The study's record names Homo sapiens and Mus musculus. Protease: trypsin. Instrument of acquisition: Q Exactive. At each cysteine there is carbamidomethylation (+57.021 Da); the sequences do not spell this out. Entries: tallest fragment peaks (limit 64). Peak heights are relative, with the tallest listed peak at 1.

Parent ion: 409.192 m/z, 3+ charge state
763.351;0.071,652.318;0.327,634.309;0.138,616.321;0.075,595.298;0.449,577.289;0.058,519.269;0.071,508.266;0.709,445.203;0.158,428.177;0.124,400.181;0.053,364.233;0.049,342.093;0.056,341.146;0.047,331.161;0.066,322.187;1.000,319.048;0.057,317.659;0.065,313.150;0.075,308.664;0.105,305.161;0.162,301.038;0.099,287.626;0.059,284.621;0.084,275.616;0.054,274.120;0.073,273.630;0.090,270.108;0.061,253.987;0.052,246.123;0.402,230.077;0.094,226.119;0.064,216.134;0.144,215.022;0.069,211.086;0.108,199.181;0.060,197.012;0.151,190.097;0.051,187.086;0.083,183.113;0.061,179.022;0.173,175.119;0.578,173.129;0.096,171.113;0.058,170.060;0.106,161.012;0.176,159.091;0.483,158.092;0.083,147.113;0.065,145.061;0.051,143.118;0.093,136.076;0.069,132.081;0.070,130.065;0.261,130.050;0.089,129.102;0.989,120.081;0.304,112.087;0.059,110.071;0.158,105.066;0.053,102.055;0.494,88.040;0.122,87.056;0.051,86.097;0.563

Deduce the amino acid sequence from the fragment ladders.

Neutral precursor mass: 1224.554 Da, from m/z 409.192 at charge 3+.

y ions in order from the C-terminus, measured from water plus a proton (19.018):
y1 175.119: +156.101 = R
y2 322.187: +147.068 = F
y3 508.266: +186.079 = W
y4 595.298: +87.032 = S
y5 652.318: +57.020 = G
Last y ion to whole peptide (MH+): 573.24 = a stretch that the mass alone does not identify

Stepping through the b ions from the N-terminus, beginning from a proton (1.007):
b2 216.134: +215.127 = a gap that may be K + S (this step gives no order)
b3 331.161: +115.027 = D
b4 445.203: +114.042 = N

Given the precursor mass, the b ion at 445.203 and the y ion at 652.318 break bonds that are 129.05 apart: E

What the steps support is (215.127 Da)DNEGSWFR; they leave the rest open.

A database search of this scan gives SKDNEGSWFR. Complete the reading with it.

SK weighs 215.127, for the gap of 215.127.
Peptide mass: 1224.552 Da (calculated).

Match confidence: almost certain, 99%
Explained peaks:
87.056,Imm-N
88.040,Imm-D
102.055,Imm-E
112.087,Imm-R-NH3
120.081,Imm-F
145.061,internal GS
158.092,y1-NH3
159.091,Imm-W
175.119,y1
216.134,b2
230.077,internal DN
246.123,y3-NH3^2
274.120,internal SW
287.626,b5^2
305.161,y2-NH3
313.150,b3-H2O
317.659,y5-H2O^2
322.187,y2
331.161,b3
428.177,b4-NH3
445.203,b4
508.266,y3
577.289,y4-H2O
595.298,y4
634.309,y5-H2O
652.318,y5
763.351,y6-H2O